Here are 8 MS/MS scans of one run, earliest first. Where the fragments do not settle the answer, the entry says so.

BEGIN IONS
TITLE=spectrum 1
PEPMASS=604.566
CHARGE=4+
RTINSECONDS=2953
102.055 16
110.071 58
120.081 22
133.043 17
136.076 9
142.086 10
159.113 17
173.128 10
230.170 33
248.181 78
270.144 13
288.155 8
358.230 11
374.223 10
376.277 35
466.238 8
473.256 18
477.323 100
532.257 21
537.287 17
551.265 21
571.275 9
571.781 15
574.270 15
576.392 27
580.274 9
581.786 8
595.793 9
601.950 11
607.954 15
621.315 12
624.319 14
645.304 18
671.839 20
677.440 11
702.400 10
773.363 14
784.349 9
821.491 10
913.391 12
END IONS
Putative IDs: {"SK[TMT6plex]GSYSC[Carbamidomethyl]EVTHEGSTVTK[TMT6plex]": "60%", "anything else": "40%"}
What each peak is: y2 477.323 | imm. H 110.071 | y1 376.277 | tag ion 230.170 | y3 576.392 | b13(3+) 551.265 | b12(3+) 532.257 | imm. C(cam) 133.043 | imm. E 102.055 | internal-STV-H2O 270.144 | y4 677.440 | y5-NH3(2+) 374.223 | y6 821.491 | b14(3+) 580.274 | imm. Y 136.076 | internal-STV 288.155

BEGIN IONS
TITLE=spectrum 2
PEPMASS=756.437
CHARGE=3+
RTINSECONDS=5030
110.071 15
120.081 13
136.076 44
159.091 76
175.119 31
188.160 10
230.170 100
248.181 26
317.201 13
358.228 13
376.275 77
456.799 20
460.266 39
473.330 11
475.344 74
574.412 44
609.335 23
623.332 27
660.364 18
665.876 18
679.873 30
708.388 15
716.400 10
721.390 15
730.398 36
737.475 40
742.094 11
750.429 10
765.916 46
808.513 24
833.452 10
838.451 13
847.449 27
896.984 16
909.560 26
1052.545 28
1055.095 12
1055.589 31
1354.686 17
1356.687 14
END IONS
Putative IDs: {"[TMT6plex]-QYRPPSTWLTAYVVK[TMT6plex]": "99%"}
Modified residues: a TMT 6/10/11-plex tag on the N-terminus and a TMT 6/10/11-plex tag on K15; Elemental formula: C102[13C]8H169N23[15N]2O26; Calculated monoisotopic mass: 2266.2880 Da; Backbone bonds with an ion: 8 of 14; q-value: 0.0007
What each peak is: tag ion 230.170 | y1 376.275 | imm. W 159.091 | y2 475.344 | b11(2+) 765.916 | imm. Y 136.076 | y3 574.412 | y4 737.475 | b10(2+) 730.398 | b9(2+) 679.873 | b8(2+) 623.332 | b12(2+) 847.449 | y6 909.560 | y5 808.513 | b3-NH3 660.364 | b13(2+) 896.984 | b10-H2O(2+) 721.390 | b1 358.228 | precursor-H2O(3+) 750.429

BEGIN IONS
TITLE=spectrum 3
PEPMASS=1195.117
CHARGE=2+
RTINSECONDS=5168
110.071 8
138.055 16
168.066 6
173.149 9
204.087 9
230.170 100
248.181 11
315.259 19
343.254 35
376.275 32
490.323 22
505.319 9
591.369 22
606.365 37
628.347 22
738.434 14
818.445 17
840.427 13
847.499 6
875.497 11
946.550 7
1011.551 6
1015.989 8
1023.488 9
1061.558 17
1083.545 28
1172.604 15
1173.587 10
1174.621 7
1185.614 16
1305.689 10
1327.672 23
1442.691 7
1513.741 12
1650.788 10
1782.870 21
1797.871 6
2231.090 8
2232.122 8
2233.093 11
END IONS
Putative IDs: {"[TMT6plex]-IFSMGYRGPMNEDREK[TMT6plex] via the M+1 peak": "70%", "anything else": "30%"}
What each peak is: tag ion 230.170 | b1 343.254 | y1 376.275 | b2 490.323 | a1 315.259 | precursor-H2O(2+) 1185.614 | y15(2+) 1023.488 | y2 505.319

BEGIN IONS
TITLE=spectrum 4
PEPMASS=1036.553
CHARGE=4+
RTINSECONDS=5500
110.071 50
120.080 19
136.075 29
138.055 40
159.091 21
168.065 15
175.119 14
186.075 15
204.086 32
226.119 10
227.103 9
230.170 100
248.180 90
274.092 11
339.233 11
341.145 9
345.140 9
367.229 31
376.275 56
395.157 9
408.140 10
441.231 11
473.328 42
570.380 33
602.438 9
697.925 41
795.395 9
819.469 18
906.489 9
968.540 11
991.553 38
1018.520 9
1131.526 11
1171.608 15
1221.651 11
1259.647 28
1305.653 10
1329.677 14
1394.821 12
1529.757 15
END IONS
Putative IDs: {"[TMT6plex]-HPPEDGK[TMT6plex]PNYLNC[Carbamidomethyl]YVYGFHPPQIEIDLLK[TMT6plex] via the M+2 peak": "55%", "anything else": "45%"}
What each peak is: tag ion 230.170 | y1 376.275 | imm. H 110.071 | y10(2+) 697.925 | b1 367.229 | imm. Y 136.075 | imm. F 120.080 | y10 1394.821 | a1 339.233 | b18(2+) 1305.653 | y3 602.438

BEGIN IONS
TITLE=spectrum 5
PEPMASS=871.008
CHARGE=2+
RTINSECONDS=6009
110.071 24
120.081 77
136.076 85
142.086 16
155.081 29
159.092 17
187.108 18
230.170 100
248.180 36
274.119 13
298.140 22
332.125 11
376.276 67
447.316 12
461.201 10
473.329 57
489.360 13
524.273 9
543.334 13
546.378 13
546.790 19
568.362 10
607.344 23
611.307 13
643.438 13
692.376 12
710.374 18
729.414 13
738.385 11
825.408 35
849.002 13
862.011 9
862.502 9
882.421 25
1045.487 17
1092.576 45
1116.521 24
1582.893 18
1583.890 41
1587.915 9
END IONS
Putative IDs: not identified

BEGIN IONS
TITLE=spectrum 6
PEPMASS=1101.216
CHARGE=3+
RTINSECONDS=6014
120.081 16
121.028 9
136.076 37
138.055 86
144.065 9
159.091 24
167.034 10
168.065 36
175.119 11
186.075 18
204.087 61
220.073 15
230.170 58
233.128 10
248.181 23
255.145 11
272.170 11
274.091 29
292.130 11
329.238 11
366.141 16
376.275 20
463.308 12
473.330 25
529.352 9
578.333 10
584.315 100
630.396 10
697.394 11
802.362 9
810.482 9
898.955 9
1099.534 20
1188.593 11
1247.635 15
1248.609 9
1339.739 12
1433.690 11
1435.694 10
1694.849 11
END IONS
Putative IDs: {"[TMT6plex]-VSITC[Carbamidomethyl]SGSNNNIGSYAVGWYQQVPGSGLR via the M+1 peak": "55%", "[TMT6plex]-WGHPRGYRIQTVSFAGGPM[Oxidation]PQNSPMER": "15%", "anything else": "30%"}
What each peak is for the first candidate: tag ion 230.170 | imm. Y 136.076 | imm. W 159.091 | y1 175.119 | b1 329.238 | b4 630.396 | b3 529.352

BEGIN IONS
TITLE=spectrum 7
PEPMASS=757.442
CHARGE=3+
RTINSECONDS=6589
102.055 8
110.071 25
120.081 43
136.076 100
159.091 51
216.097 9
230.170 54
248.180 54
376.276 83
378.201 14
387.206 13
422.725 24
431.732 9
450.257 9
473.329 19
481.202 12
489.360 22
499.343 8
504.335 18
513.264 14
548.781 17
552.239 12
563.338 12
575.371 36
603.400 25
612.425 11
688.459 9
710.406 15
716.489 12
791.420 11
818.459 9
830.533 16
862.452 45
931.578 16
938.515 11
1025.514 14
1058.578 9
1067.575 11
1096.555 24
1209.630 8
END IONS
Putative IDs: {"[TMT6plex]-M[Oxidation]VETTAYALLTNLNLK[TMT6plex] via the M+1 peak": "70%", "anything else": "30%"}
What each peak is: imm. Y 136.076 | y1 376.276 | tag ion 230.170 | y3 603.400 | y2 489.360 | y5 830.533 | y6 931.578 | y4 716.489 | imm. E 102.055

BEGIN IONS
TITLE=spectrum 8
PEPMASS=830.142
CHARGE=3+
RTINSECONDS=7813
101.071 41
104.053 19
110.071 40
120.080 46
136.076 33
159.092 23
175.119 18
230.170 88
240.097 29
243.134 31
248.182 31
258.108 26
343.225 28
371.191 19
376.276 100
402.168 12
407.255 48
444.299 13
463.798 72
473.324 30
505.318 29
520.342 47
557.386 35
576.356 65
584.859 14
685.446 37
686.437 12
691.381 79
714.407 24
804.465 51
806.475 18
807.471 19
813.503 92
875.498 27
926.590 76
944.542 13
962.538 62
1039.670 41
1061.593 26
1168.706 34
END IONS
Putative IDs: {"[TMT6plex]-LTIQQLLEQMVSALDAEK[TMT6plex]": "99%"}
Modified residues: a TMT 6/10/11-plex tag on the N-terminus and a TMT 6/10/11-plex tag on K18; Elemental formula: C104[13C]8H192N24[15N]2O34S; Calculated monoisotopic mass: 2487.4024 Da; Backbone bonds with an ion: 15 of 17; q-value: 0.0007; Protein's organism: Bos taurus
What each peak is: y1 376.276 | b5 813.503 | tag ion 230.170 | y4 691.381 | b6 926.590 | y3 576.356 | y7 962.538 | y5 804.465 | b7 1039.670 | imm. Q 101.071 | b4 685.446 | b3 557.386 | b8 1168.706 | internal-LE 243.134 | y2 505.318 | internal-EQ-H2O 240.097 | y6 875.498 | y8 1061.593 | internal-EQ 258.108 | imm. M 104.053 | internal-LEQ 371.191 | b2 444.299

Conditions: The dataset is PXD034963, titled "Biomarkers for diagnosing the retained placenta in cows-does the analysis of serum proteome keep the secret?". Organism of origin: Bos taurus. The study asked whether the serum proteome of dairy cows reveals biomarkers of retained placenta. Serum collected 12-24 h after calving from 9 cows with retained placenta and 6 with physiologic puerperium was compared by TMT-labelled LC-MS/MS, with each run holding five samples plus a pooled internal standard. Sample details: material: serum; time: 12-24 h after calving; mixed groups: retained placenta and physiologic puerperium samples plus pooled internal standard. Proteins were digested with trypsin. MS/MS acquired on Q Exactive.